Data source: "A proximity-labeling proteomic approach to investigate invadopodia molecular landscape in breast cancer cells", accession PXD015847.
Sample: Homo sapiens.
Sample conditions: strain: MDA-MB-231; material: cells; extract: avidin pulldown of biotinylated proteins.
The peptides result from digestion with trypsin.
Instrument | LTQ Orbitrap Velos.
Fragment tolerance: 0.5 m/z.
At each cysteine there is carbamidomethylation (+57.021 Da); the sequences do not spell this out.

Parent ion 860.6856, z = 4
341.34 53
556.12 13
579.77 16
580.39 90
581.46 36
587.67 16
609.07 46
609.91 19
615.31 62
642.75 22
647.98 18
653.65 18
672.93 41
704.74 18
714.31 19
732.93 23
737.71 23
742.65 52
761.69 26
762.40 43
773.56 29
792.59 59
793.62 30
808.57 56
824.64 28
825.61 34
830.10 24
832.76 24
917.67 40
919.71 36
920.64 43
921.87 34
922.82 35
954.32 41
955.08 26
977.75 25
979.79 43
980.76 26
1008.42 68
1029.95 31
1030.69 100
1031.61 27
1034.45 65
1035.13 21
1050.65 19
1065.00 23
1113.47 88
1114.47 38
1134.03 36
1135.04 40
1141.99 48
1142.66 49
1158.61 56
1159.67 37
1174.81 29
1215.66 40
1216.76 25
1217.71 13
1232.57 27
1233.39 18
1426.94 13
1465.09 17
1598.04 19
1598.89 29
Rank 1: GSIDREDGSLQGPIGN(+0.98)QHIYQPVGKPDPAAPPK (prob. 55%); or GSIDREDGSLQGPIGNQ(+0.98)HIYQPVGKPDPAAPPK (prob. 30%); or GSIDREDGSLQGPIGNQHIYQ(+0.98)PVGKPDPAAPPK (prob. 5%)
Localization is not certain.
Precursor neutral mass: 3438.713 Da
Assigned peaks (first sequence): 341.34 is y3, 579.77 is b11++, 580.39 is y6, 581.46 is y6 isotope, 587.67 is y12++, 615.31 is y17+++, 653.65 is y18+++ or b19-H2O+++, 732.93 is y14++ or b15-H2O++, 761.69 is y22+++, 773.56 is b7, 792.59 is y8, 793.62 is y8 isotope, 920.64 is y9, 954.32 is b27+++, 977.75 is y10, 979.79 is y18++, 1008.42 is y19++, 1030.69 is b10, 1031.61 is b10 isotope, 1065.00 is y20++, 1113.47 is y21++, 1134.03 is b21++, 1141.99 is y22++, 1158.61 is b11, 1159.67 is b11 isotope, 1215.66 is b12, 1216.76 is b12 isotope, 1232.57 is b23++, 1598.89 is b31++